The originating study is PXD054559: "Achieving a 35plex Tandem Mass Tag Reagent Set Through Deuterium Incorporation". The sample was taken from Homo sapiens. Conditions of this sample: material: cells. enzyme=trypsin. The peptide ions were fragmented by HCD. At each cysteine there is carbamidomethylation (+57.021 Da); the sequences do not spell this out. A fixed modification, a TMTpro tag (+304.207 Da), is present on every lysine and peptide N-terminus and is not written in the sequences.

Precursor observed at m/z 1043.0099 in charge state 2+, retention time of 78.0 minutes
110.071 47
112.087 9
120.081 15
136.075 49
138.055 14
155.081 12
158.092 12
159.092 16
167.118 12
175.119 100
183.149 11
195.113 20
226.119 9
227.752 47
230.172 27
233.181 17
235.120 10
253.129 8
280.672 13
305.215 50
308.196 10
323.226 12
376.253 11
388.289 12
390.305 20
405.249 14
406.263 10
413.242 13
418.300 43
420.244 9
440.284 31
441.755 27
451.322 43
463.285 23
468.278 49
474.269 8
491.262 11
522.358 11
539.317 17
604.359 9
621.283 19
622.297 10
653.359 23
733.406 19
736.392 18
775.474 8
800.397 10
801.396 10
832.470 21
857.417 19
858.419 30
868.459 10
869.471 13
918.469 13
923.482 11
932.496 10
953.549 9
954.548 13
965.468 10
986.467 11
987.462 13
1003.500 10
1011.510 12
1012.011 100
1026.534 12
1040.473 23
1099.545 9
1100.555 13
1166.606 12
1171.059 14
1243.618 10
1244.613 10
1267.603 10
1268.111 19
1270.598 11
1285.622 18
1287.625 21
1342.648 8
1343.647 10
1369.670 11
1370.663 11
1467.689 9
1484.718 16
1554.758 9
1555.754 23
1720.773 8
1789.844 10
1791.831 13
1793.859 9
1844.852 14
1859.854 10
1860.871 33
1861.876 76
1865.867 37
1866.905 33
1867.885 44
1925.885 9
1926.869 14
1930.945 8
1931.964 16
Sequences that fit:
* YANM(+15.99)WLEYYNLER [0.99]
Molecular formula: C90[13C]7H138N20[15N]2O27S
Theoretical neutral mass: 2083.9998 Da
Explained intensity: 25%
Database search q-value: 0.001
Observed mass: 2084.005 Da
Order not fixed by the main ion series: Y8-E12
Labelled peaks: immonium R-NH3 112.087 | immonium Y 136.075 | y1-NH3 158.092 | immonium W 159.092 | y1 175.119 | cleaved tag 305.215 | a1 440.284 | b1 468.278 | b2 539.317 | b3 653.359 | b4-CH4SO 736.392 | b4 800.397 | b4 13C 801.396 | y6 857.417 | b5 986.467 | b5 13C 987.462 | b6 1099.545 | y9-H2O 1267.603 | y9 1285.622